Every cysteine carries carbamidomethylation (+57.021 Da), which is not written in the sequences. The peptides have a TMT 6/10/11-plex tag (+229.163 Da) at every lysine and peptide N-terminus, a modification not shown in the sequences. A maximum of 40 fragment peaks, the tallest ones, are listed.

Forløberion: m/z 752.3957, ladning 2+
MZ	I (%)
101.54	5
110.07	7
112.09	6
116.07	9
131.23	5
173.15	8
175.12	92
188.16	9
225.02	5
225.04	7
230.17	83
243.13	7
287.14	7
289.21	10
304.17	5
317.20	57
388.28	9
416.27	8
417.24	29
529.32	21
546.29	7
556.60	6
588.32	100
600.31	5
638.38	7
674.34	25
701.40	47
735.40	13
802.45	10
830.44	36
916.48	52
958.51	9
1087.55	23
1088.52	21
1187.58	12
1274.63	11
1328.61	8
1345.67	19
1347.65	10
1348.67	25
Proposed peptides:
1) SVGDIEQELER: 99%
Molecular formula: C60[13C]4H107N16[15N]O24
Bond coverage: 8 of 10
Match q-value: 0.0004
Precursor neutral mass: 1502.777 Da
Stretches of unproven order: G3-D4, L9-E10
Identified fragments: [(112.09, "imm. R-NH3"), (175.12, "y1"), (230.17, "intact tag"), (243.13, "internal IE"), (287.14, "y2-NH3"), (289.21, "a1"), (317.20, "b1"), (388.28, "a2"), (416.27, "b2"), (417.24, "y3"), (546.29, "y4"), (588.32, "b4"), (674.34, "y5"), (701.40, "b5"), (802.45, "a6"), (830.44, "b6"), (916.48, "y7"), (958.51, "b7"), (1087.55, "b8"), (1088.52, "y9"), (1187.58, "y10")]

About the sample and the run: The origin of the sample is Homo sapiens. Sample conditions: material: lysate mix of HEK293, K-562, HepG2 cells and placenta; method: kinobeads pull-down, TMT labelled. The proteins had been digested by trypsin.